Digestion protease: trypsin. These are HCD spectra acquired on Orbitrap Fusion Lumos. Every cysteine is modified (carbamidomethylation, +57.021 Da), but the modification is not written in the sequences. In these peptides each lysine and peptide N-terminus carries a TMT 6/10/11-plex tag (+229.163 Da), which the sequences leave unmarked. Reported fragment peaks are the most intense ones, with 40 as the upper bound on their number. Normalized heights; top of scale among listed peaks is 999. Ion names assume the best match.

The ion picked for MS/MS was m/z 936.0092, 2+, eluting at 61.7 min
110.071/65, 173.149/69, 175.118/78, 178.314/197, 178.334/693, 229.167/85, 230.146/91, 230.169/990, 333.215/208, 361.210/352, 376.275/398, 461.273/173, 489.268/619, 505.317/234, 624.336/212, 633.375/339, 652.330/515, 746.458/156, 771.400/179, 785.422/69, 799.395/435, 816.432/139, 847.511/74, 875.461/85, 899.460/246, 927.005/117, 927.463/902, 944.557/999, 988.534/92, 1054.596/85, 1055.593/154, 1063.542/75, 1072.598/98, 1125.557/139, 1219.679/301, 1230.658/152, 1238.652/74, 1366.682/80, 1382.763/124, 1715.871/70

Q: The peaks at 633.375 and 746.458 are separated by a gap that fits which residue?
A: The residue matching the gap of 113.083 is leucine or isoleucine (L/I), residue mass 113.084.

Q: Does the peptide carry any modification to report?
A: No, nothing to report.

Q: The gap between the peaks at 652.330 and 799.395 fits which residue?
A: Gap of 147.065 observed, consistent with residue mass 147.068 for phenylalanine (F).

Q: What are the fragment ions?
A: 230.169 intact tag | 333.215 a1 | 361.210 b1 | 376.275 y1 | 461.273 a2 | 489.268 b2 | 505.317 y2 | 624.336 a3 | 633.375 y3 | 652.330 b3 | 746.458 y4 | 771.400 a4 | 799.395 b4 | 847.511 y5 | 899.460 a5 | 927.005 parent-H2O++ | 927.463 b5 | 944.557 y6 | 1054.596 y7-H2O | 1055.593 y7-NH3 | 1125.557 b7 | 1219.679 y8 | 1238.652 b8 | 1366.682 b9 | 1382.763 y9

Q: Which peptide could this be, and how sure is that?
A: MQYFQPTIQEK [0.99]

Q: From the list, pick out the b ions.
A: b1, b2, b3, b4, b5, b7, b8 and b9.

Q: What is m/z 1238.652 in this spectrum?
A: The peak at m/z 1238.652 comes from b8, that is, the first 8 residues (MQYFQPTI), charge 1+.

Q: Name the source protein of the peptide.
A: 5'-3' exoribonuclease 1 (XRN1, Q8IZH2), residues 1246 to 1256.